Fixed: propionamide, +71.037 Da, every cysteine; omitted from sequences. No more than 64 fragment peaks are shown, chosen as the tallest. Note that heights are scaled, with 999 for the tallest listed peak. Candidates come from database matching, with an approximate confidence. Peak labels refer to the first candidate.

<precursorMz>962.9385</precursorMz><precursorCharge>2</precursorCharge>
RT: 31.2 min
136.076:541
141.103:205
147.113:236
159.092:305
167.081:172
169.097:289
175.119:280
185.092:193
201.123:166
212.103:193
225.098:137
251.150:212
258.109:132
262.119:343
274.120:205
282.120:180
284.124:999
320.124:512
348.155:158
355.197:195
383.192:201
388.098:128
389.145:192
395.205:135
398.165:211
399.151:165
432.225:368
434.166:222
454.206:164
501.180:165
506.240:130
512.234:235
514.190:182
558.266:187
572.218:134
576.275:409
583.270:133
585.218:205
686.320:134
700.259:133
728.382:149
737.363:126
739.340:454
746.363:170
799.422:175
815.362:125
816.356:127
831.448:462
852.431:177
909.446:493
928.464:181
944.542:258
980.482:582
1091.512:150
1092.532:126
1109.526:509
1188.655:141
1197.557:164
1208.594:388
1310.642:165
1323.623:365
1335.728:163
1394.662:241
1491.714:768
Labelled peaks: 136.076: Y immonium, 141.103: int(PA-CO), 169.097: int(PA), 212.103: int(NP), 225.098: int(SH), 251.150: int(HL), 258.109: int(EAG), 262.119: int(FN), 282.120: int(GSH), 284.124: int(PAD), 320.124: b3, 383.192: int(PADV), 395.205: int(GSHL), 398.165: int(NPAD), 432.225: y3, 434.166: b4, 512.234: int(PADVE), 514.190: b5-NH3, 558.266: y5-H2O, 576.275: y5, 583.270: int(PADVEA), 700.259: b7-NH3, 737.363: y14-H2O++, 739.340: y6, 746.363: y14++, 816.356: b8, 852.431: y7, 909.446: y8, 980.482: y9, 1091.512: y10-H2O, 1109.526: y10, 1208.594: y11, 1323.623: y12, 1394.662: y13, 1491.714: y14
Proposed sequence: DGFNPADVEAGLYGSHLY
Probability correct: 99%
Modified residues: none
Backbone bonds with an ion: 12 of 17
From protein: Methanethiol oxidase (SELENBP1, Q13228)
Species: Homo sapiens
Measured neutral mass: 1923.862 Da
Termini: one end was not made by the enzyme

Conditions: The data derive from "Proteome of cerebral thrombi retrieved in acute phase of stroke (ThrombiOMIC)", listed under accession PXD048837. The sample was prepared from Homo sapiens. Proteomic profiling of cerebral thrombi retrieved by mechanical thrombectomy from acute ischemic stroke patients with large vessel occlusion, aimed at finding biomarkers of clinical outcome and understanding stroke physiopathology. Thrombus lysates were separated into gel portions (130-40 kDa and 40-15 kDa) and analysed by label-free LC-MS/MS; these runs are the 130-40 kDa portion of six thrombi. Recorded for this sample: material: cerebral thrombus; clinical group: acute ischemic stroke with large vessel occlusion; treatment: mechanical thrombectomy; extract: gel portion 130-40 kDa, in-gel tryptic digest. Protease for the digest: trypsin. Fragmentation by HCD; spectra measured on Q Exactive.